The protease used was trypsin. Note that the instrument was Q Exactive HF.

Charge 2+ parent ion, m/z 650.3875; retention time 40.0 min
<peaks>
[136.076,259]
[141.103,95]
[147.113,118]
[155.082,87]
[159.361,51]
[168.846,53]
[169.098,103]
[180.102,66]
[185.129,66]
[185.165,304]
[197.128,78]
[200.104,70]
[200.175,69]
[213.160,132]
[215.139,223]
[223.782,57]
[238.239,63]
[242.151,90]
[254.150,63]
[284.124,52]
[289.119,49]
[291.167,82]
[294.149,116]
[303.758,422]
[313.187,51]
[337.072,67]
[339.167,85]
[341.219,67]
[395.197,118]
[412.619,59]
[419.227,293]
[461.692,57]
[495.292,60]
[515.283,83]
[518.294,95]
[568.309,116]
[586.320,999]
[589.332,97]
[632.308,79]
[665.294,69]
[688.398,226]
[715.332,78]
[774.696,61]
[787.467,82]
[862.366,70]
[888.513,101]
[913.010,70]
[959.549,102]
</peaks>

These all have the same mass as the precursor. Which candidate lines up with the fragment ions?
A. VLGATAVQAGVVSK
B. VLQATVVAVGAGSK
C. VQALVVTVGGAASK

B. Matched b and y ion counts: 6 for A, 11 for B and 3 for C.

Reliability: high, 99%
Peak identities:
* 147.113 = y(1)
* 185.165 = a(2)
* 213.160 = b(2)
* 291.167 = y(3)
* 313.187 = LQA internal
* 341.219 = b(3)
* 419.227 = y(5)
* 495.292 = b(5)-H2O
* 518.294 = y(6)
* 589.332 = y(7)
* 688.398 = y(8)
* 787.467 = y(9)
* 888.513 = y(10)
* 959.549 = y(11)